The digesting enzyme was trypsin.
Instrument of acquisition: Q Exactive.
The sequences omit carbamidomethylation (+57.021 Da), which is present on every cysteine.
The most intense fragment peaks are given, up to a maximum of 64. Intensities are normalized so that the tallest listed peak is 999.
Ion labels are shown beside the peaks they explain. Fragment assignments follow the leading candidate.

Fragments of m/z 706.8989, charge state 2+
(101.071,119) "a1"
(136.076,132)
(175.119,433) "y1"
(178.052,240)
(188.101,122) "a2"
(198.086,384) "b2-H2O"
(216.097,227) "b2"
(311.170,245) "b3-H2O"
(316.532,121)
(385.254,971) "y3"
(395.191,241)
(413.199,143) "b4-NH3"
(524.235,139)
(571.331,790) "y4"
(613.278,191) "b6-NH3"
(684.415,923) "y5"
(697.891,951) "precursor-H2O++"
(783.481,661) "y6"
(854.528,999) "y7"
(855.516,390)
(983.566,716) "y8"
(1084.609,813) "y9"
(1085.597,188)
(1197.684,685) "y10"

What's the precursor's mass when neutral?
1411.783 Da. Working: subtract the proton mass 1.00728 from the m/z, then multiply by 2.

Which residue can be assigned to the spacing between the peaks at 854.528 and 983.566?
Taking the difference yields 129.038, in agreement with glutamate (E), residue mass 129.043.

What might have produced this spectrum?
QSLTEAVLWPLR
Estimated probability: 99%

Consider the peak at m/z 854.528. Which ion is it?
m/z 854.528 = y7; the last 7 residues (AVLWPLR), charge 1+.

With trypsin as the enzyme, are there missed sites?
Zero missed sites.